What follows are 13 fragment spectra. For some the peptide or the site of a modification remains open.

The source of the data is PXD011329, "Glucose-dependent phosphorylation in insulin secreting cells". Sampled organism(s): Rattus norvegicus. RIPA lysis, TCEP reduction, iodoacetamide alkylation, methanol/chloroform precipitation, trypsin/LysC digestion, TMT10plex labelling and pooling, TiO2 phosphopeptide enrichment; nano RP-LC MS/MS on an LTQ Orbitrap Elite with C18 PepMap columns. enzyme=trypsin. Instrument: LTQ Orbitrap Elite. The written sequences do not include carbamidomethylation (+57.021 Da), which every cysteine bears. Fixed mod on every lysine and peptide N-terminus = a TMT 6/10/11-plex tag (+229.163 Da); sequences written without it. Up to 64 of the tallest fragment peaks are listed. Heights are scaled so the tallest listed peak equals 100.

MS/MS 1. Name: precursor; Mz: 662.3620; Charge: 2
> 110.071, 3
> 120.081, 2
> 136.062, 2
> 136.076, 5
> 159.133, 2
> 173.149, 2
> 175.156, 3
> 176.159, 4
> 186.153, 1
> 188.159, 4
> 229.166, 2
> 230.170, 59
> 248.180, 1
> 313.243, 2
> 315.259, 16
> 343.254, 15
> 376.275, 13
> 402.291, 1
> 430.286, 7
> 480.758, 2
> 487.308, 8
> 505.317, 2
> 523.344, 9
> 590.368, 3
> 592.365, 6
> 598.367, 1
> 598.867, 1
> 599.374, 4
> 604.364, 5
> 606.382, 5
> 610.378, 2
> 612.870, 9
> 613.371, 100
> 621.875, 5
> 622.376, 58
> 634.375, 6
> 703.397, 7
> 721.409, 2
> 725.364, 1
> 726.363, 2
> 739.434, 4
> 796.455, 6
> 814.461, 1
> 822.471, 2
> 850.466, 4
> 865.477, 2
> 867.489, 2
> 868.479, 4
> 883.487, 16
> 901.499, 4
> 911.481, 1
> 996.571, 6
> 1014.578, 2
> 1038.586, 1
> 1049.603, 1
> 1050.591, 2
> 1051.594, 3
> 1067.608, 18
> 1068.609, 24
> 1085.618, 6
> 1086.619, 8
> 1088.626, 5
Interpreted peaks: 376.275 y(1); 523.344 y(2); 343.254 b(1); 430.286 b(2); 487.308 b(3); 634.375 b(4); 592.365 y(3)-98; 739.434 y(4)-98; 796.455 y(5)-98; 883.487 y(6)-98; 703.397 b(5)-98; 850.466 b(6)-98; 315.259 a(1); 402.291 a(2); 606.382 a(4); 613.371 prec-98^2+; 120.081 imm(F); 230.170 tag ion
Best hit: LSGFS(+79.97)FK
Est. probability: 99%
Elemental formula: C54[13C]8H97N10[15N]2O17P | Backbone bonds with an ion: 6 of 6 | Observed mass: 1322.709 Da

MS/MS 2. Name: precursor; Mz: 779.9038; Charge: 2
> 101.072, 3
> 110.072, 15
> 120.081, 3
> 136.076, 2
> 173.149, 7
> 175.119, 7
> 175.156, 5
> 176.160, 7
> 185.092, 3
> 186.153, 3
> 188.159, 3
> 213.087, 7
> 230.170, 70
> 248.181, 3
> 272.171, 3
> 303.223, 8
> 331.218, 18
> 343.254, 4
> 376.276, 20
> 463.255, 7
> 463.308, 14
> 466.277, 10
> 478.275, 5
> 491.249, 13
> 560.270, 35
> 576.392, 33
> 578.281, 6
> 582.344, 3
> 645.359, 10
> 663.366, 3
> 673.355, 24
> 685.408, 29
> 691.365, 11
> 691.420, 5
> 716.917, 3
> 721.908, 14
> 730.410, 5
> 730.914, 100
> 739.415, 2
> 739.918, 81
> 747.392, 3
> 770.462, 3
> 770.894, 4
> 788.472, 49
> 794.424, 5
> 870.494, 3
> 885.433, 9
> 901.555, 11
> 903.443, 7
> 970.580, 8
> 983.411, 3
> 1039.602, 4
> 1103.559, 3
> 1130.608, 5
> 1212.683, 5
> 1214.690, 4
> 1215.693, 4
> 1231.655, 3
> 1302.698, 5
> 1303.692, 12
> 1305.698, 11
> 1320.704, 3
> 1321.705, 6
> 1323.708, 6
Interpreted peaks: 376.276 y(1); 463.308 y(2); 576.392 y(3); 691.420 y(4); 788.472 y(5); 901.555 y(6); 331.218 b(1); 491.249 b(2); 983.411 b(6); 770.462 y(5)-18; 970.580 y(7)-98; 1130.608 y(8)-98; 560.270 b(3)-98; 673.355 b(4)-98; 885.433 b(6)-98; 303.223 a(1); 463.255 a(2); 730.914 prec-98^2+; 770.894 prec-18^2+; 185.092 PD-28 internal; 213.087 PD internal; 230.170 tag ion
Best hit: TCS(+79.97)LPDLSK
Est. probability: 99%
Elemental formula: C58[13C]8H114N13[15N]2O23PS | Backbone bonds with an ion: 8 of 8 | Observed mass: 1557.793 Da

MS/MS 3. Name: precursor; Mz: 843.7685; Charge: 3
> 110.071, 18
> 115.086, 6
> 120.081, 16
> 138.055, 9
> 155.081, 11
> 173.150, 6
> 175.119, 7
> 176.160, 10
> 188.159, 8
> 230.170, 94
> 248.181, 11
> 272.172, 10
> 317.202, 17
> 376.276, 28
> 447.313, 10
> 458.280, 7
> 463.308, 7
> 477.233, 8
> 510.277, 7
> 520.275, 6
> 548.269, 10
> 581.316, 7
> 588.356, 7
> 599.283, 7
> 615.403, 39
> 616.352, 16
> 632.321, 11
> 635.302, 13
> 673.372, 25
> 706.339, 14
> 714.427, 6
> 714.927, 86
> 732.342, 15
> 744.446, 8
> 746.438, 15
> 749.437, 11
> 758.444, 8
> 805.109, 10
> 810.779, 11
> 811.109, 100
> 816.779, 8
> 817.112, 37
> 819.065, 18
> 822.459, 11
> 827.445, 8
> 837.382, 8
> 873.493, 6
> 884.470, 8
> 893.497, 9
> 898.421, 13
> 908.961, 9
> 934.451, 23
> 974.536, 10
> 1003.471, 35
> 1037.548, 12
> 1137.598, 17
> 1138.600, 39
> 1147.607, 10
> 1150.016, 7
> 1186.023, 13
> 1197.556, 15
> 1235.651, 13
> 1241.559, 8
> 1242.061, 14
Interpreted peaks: 376.276 y(1); 447.313 y(2); 615.403 y(4); 744.446 y(5); 873.493 y(6); 974.536 y(7); 714.927 y(9)^2+; 317.202 b(1); 477.233 b(2); 548.269 b(3); 635.302 b(4); 706.339 b(5); 934.451 b(7); 749.437 y(10)-98^2+; 1003.471 b(8)-98; 908.961 b(13)-98^2+; 520.275 a(3); 811.109 prec-98^3+; 588.356 KTE internal; 230.170 tag ion
Best hit: SCASALDS(+79.97)PKTEEPAAK
Est. probability: 99%
Elemental formula: C96[13C]12H181N23[15N]3O38PS | Backbone bonds with an ion: 13 of 16 | Observed mass: 2528.284 Da

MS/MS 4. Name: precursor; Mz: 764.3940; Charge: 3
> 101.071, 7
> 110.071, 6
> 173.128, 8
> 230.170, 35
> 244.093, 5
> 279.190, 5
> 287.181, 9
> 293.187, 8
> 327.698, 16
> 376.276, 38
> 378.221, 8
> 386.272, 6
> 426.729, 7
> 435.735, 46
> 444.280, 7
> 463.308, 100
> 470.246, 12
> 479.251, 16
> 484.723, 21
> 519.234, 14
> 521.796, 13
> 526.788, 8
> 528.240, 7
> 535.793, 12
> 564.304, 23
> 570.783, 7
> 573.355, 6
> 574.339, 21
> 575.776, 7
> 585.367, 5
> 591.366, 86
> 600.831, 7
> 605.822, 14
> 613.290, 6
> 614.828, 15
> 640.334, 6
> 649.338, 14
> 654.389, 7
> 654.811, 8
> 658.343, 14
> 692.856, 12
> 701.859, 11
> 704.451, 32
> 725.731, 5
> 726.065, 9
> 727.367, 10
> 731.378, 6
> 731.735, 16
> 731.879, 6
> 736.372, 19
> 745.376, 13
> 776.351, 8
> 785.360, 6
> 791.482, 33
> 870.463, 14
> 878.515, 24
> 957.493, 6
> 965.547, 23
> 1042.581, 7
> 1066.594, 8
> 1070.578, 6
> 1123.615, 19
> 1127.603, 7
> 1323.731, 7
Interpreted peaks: 376.276 y(1); 463.308 y(2); 591.366 y(3); 704.451 y(4); 791.482 y(5); 878.515 y(6); 965.547 y(7); 1066.594 y(8); 1123.615 y(9); 1323.731 y(11); 386.272 b(1); 585.367 b(3); 293.187 b(3)^2+; 484.723 b(6)^2+; 528.240 b(7)^2+; 613.290 b(9)^2+; 573.355 y(3)-18; 574.339 y(3)-17; 287.181 y(3)-18^2+; 654.389 b(4)-98; 327.698 b(4)-98^2+; 378.221 b(5)-98^2+; 870.463 b(6)-98; 435.735 b(6)-98^2+; 957.493 b(7)-98; 479.251 b(7)-98^2+; 519.234 b(7)-18^2+; 1070.578 b(8)-98; 535.793 b(8)-98^2+; 575.776 b(8)-18^2+; 1127.603 b(9)-98; 564.304 b(9)-98^2+; 614.828 b(10)-98^2+; 654.811 b(10)-18^2+; 658.343 b(11)-98^2+; 701.859 b(12)-98^2+; 745.376 b(13)-98^2+; 785.360 b(13)-18^2+; 731.735 prec-98^3+; 101.071 imm(Q); 230.170 tag ion
Best hit: RAQS(+79.97)TDSLGTSSSLQSK
Est. probability: 98%
Elemental formula: C85[13C]8H162N25[15N]2O37P | Backbone bonds with an ion: 13 of 16 | Observed mass: 2290.160 Da

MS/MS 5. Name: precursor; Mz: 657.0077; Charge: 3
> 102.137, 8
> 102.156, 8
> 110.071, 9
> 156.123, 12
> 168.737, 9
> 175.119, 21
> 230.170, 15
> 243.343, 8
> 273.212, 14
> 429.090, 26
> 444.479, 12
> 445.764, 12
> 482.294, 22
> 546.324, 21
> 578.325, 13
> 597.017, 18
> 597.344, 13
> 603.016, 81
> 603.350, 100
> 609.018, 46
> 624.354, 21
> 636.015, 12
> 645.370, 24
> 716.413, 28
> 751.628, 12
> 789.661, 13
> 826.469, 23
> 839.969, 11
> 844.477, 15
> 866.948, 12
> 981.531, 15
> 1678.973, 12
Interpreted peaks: 175.119 y(1); 645.370 y(6); 716.413 y(7); 844.477 y(8); 981.531 y(9); 826.469 y(8)-18; 445.764 b(4)-98^2+; 578.325 b(6)-98^2+; 624.354 prec-98^3+; 110.071 imm(H)
Best hit: KSM(+15.99)S(+79.97)HQAAIASQR
Est. probability: 50%
Runners-up: KS(+79.97)M(+15.99)SHQAAIASQR (confidence 40%)
Localization is not certain.
Observed mass: 1968.001 Da

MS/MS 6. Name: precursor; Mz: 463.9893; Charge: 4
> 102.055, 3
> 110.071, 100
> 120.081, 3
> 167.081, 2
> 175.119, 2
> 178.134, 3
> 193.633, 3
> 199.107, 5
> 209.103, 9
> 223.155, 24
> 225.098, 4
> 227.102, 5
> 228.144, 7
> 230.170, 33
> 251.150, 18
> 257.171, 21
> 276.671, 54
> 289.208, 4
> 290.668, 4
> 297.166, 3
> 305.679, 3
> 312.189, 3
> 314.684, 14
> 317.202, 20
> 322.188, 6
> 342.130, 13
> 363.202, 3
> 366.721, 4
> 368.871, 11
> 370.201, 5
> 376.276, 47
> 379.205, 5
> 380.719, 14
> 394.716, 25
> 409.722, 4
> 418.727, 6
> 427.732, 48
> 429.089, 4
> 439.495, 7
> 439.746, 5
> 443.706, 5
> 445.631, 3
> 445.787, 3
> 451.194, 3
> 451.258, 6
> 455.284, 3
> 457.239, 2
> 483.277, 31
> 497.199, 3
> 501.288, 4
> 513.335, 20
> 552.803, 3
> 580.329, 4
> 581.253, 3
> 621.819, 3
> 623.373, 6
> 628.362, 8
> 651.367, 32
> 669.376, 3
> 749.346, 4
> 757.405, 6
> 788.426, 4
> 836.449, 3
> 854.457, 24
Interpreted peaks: 376.276 y(1); 513.335 y(2); 257.171 y(2)^2+; 628.362 y(3); 314.684 y(3)^2+; 757.405 y(4); 379.205 y(4)^2+; 854.457 y(5); 427.732 y(5)^2+; 552.803 y(7)^2+; 368.871 y(7)^3+; 317.202 b(1); 581.253 b(3); 749.346 b(5); 443.706 b(6)^2+; 305.679 y(3)-18^2+; 370.201 y(4)-18^2+; 836.449 y(5)-18; 418.727 y(5)-18^2+; 483.277 b(3)-98; 580.329 b(4)-98; 651.367 b(5)-98; 788.426 b(6)-98; 394.716 b(6)-98^2+; 451.258 b(7)-98^2+; 621.819 b(10)-98^2+; 289.208 a(1); 439.495 prec-98^4+; 199.107 PE-28 internal; 209.103 AH internal; 223.155 HL-28 internal; 227.102 PE internal; 251.150 HL internal; 322.188 AHL internal; 342.130 PED internal; 102.055 imm(E); 110.071 imm(H); 230.170 tag ion; 439.746 prec-98^4+ isotope
Best hit: SPS(+79.97)PAHLPEDHK
Est. probability: 98%
Elemental formula: C73[13C]8H128N19[15N]2O26P | Backbone bonds with an ion: 9 of 11 | Observed mass: 1851.928 Da

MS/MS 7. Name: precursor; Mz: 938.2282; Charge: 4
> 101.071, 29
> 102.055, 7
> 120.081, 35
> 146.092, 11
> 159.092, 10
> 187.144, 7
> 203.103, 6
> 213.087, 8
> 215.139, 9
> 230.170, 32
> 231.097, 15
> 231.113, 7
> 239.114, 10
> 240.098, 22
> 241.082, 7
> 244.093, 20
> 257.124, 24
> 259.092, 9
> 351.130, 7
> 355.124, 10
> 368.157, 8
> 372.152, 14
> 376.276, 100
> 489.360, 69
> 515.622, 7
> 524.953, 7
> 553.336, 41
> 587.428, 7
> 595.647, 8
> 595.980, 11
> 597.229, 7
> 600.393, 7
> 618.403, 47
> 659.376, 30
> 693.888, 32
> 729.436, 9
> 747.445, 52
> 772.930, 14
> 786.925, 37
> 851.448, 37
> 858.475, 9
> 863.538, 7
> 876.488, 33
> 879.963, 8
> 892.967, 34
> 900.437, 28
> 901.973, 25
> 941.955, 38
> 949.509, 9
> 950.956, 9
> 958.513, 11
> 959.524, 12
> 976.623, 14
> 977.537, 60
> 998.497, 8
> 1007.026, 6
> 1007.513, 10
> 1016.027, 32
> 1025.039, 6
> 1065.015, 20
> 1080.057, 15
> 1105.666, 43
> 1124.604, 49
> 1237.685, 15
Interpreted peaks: 376.276 y(1); 489.360 y(2); 618.403 y(3); 747.445 y(4); 876.488 y(5); 977.537 y(6); 1124.604 y(7); 1237.685 y(8); 587.428 b(1); 863.538 b(3); 976.623 b(4); 1105.666 b(5); 553.336 b(5)^2+; 659.376 b(7)^2+; 900.437 b(10)^2+; 950.956 b(11)^2+; 1065.015 b(13)^2+; 600.393 y(3)-18; 729.436 y(4)-18; 858.475 y(5)-18; 959.524 y(6)-18; 693.888 b(8)-98^2+; 786.925 b(9)-98^2+; 851.448 b(10)-98^2+; 901.973 b(11)-98^2+; 941.955 b(11)-18^2+; 958.513 b(12)-98^2+; 998.497 b(12)-18^2+; 1016.027 b(13)-98^2+; 1080.057 b(14)-98^2+; 187.144 TL-28 internal; 203.103 ET-28 internal; 213.087 PD internal; 215.139 TL internal; 231.097 ET internal; 241.082 EE-18 internal; 244.093 DQ internal; 257.124 QQ internal; 259.092 EE internal; 372.152 DQQ internal; 101.071 imm(Q); 102.055 imm(E); 120.081 imm(F); 159.092 imm(W); 230.170 tag ion
Best hit: KEFLEPDS(+79.97)WETLDQQQLFTEEELK
Est. probability: 99%
Elemental formula: C158[13C]12H261N33[15N]3O56P | Backbone bonds with an ion: 16 of 23 | Observed mass: 3748.884 Da

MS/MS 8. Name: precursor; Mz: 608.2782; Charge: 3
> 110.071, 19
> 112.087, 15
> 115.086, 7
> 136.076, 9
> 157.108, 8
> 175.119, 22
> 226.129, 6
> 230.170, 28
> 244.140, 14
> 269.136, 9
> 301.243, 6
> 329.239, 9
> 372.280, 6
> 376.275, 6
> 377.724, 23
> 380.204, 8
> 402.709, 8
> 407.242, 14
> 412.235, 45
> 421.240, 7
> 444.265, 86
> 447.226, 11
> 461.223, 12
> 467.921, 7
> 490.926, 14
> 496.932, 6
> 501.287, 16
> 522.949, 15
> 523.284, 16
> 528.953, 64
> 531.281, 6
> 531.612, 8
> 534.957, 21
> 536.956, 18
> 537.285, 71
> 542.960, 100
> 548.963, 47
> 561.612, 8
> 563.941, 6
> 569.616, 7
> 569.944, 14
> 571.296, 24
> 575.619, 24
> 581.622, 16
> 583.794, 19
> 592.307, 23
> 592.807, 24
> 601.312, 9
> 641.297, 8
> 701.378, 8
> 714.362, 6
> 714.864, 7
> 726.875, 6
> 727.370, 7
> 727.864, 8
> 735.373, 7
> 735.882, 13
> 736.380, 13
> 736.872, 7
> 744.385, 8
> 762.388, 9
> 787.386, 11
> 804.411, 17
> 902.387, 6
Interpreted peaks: 175.119 y(1); 902.387 y(7); 329.239 b(1); 444.265 b(2); 501.287 b(3); 377.724 b(5)^2+; 461.223 b(6)^2+; 157.108 y(1)-18; 244.140 y(2)-98; 804.411 y(7)-98; 402.709 y(7)-98^2+; 641.297 y(11)-98^2+; 412.235 b(6)-98^2+; 301.243 a(1); 575.619 prec-98^3+; 112.087 imm(R-17); 136.076 imm(Y); 230.170 tag ion
Best hit: VDGPRS(+79.97)PSYGRS(+79.97)R
Est. probability: 90%
Runners-up: VDGPRS(+79.97)PS(+79.97)YGRSR (confidence 5%)
Localization is not certain.
Elemental formula: C67[13C]4H118N23[15N]O28P2 | Backbone bonds with an ion: 6 of 12 | Observed mass: 1821.813 Da

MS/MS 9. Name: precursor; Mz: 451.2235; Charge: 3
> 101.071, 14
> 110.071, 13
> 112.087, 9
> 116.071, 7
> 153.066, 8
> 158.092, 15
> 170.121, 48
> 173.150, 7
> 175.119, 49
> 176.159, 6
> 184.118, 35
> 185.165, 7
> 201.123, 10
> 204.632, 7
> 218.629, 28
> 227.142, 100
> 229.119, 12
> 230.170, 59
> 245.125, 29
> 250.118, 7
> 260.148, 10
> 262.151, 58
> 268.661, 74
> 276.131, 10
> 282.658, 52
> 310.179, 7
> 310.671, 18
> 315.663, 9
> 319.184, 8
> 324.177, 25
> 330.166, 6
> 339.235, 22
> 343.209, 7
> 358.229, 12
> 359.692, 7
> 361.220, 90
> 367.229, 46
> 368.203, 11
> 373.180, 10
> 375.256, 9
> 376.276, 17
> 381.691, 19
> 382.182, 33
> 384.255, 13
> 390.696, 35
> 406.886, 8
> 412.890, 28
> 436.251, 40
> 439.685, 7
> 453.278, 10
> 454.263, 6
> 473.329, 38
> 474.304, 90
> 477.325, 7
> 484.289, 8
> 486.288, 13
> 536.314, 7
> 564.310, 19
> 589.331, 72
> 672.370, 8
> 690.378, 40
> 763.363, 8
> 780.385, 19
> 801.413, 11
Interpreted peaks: 175.119 y(1); 262.151 y(2); 361.220 y(3); 474.304 y(4); 589.331 y(5); 690.378 y(6); 367.229 b(1); 184.118 b(1)^2+; 439.685 b(5)^2+; 158.092 y(1)-17; 245.125 y(2)-17; 343.209 y(3)-18; 672.370 y(6)-18; 801.413 y(7)-17; 436.251 b(2)-98; 218.629 b(2)-98^2+; 564.310 b(3)-98; 282.658 b(3)-98^2+; 780.385 b(5)-98; 390.696 b(5)-98^2+; 339.235 a(1); 201.123 DL-28 internal; 229.119 DL internal; 330.166 TDL internal; 101.071 imm(Q); 110.071 imm(H); 112.087 imm(R-17); 230.170 tag ion
Best hit: HS(+79.97)QTDLVSR
Est. probability: 99%
Elemental formula: C50[13C]4H92N16[15N]O21P | Backbone bonds with an ion: 7 of 8 | Observed mass: 1350.649 Da

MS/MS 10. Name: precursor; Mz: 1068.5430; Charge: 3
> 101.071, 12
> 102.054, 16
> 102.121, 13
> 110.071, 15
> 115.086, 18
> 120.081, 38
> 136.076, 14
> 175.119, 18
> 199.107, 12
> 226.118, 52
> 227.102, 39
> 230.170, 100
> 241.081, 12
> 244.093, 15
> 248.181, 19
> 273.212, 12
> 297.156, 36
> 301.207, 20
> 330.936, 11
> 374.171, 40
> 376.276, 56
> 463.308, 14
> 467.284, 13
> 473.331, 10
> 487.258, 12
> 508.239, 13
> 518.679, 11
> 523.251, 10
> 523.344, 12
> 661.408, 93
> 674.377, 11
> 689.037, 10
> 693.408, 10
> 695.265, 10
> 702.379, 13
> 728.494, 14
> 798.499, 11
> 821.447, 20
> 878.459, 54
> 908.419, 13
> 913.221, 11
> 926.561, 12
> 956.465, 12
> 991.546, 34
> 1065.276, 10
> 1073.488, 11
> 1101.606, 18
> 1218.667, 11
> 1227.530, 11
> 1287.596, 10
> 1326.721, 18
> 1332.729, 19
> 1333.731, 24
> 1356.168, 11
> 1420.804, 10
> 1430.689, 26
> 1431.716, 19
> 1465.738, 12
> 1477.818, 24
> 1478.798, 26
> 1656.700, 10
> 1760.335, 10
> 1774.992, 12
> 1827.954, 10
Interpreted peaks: 376.276 y(1); 463.308 y(2); 661.408 y(4); 821.447 y(5); 878.459 y(6); 991.546 y(7); 301.207 b(1); 1430.689 b(11); 467.284 b(3)-98; 1218.667 b(10)-98; 273.212 a(1); 297.156 PQA internal; 374.171 PEF internal; 487.258 PEFI internal; 523.251 PQAPE internal; 101.071 imm(Q); 102.054 imm(E); 120.081 imm(F); 136.076 imm(Y); 230.170 tag ion
Best hit: APS(+79.97)YSISSTLNPQAPEFILGCPTSK
Est. probability: 35%
Runners-up: APSYS(+79.97)ISSTLNPQAPEFILGCPTSK (confidence 25%); APSY(+79.97)SISSTLNPQAPEFILGCPTSK (confidence 20%)
Localization is not certain.
Observed mass: 3202.607 Da

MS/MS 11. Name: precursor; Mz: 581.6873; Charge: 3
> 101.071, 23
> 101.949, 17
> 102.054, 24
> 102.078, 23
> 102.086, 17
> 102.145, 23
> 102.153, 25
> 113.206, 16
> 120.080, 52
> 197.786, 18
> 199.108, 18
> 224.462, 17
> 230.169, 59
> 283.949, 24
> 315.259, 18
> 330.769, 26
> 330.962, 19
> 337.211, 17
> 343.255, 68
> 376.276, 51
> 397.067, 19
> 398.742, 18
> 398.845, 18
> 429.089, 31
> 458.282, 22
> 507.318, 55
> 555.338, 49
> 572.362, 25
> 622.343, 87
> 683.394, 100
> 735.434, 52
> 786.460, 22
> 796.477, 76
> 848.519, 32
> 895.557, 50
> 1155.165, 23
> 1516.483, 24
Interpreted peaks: 376.276 y(1); 507.318 y(2); 622.343 y(3); 735.434 y(4); 848.519 y(5); 343.255 b(1); 555.338 b(3); 683.394 b(4); 796.477 b(5); 895.557 b(6); 315.259 a(1); 101.071 imm(Q); 230.169 tag ion
Best hit: IPDQLVILDMK
Est. probability: 99%
Elemental formula: C74[13C]8H141N15[15N]2O21S | Backbone bonds with an ion: 9 of 10 | Observed mass: 1742.040 Da

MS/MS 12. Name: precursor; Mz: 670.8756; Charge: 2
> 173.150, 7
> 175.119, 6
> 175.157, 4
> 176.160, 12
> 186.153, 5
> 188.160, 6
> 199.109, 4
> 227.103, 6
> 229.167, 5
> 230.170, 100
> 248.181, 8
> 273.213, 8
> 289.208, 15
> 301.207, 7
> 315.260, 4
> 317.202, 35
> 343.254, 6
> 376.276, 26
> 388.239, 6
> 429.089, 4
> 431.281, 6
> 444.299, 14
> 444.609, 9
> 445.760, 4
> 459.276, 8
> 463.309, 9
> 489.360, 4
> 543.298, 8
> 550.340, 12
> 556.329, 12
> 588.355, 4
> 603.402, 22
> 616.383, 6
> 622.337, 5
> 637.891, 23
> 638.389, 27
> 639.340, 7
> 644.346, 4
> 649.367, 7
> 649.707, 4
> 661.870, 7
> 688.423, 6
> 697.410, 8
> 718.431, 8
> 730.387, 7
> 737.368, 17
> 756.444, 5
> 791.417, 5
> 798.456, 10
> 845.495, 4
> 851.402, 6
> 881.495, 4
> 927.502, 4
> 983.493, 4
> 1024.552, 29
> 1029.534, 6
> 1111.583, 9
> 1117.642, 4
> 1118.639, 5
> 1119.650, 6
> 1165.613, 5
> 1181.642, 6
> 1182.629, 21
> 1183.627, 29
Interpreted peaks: 376.276 y(1); 463.309 y(2); 550.340 y(3); 697.410 y(4); 798.456 y(5); 927.502 y(6); 1024.552 y(7); 317.202 b(1); 543.298 b(3); 644.346 b(4); 791.417 b(5); 289.208 a(1); 661.870 prec-18^2+; 230.170 tag ion
Best hit: SPETFSSK
Est. probability: 99%
Elemental formula: C54[13C]8H99N11[15N]2O19 | Backbone bonds with an ion: 7 of 7 | Observed mass: 1339.737 Da

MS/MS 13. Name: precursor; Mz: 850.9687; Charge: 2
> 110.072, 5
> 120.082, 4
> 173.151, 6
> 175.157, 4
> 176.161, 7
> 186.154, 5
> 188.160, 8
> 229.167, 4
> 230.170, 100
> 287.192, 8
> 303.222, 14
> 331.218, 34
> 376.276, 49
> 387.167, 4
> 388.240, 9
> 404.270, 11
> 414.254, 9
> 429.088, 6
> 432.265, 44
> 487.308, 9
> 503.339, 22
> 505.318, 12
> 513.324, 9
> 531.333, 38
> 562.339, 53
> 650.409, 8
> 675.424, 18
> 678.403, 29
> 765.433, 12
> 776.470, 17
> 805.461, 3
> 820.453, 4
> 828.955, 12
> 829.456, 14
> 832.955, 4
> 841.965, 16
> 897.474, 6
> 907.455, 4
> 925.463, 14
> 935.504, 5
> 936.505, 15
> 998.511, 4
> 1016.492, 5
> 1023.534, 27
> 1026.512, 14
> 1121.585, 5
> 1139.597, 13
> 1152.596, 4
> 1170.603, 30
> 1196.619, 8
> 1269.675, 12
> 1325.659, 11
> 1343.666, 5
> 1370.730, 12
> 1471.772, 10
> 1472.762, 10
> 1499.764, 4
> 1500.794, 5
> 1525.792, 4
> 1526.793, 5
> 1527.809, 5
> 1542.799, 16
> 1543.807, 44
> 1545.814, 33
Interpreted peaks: 376.276 y(1); 505.318 y(2); 562.339 y(3); 675.424 y(4); 776.470 y(5); 936.505 y(6); 1023.534 y(7); 1170.603 y(8); 1269.675 y(9); 1370.730 y(10); 331.218 b(1); 432.265 b(2); 531.333 b(3); 678.403 b(4); 765.433 b(5); 925.463 b(6); 1026.512 b(7); 1139.597 b(8); 1196.619 b(9); 1325.659 b(10); 487.308 y(2)-18; 1152.596 y(8)-18; 414.254 b(2)-18; 513.324 b(3)-18; 907.455 b(6)-18; 1121.585 b(8)-18; 303.222 a(1); 404.270 a(2); 503.339 a(3); 650.409 a(4); 897.474 a(6); 998.511 a(7); 841.965 prec-18^2+; 120.082 imm(F); 230.170 tag ion
Best hit: TTVFSCTLGEK
Est. probability: 99%
Elemental formula: C69[13C]8H127N15[15N]2O23S | Backbone bonds with an ion: 10 of 10 | Observed mass: 1699.923 Da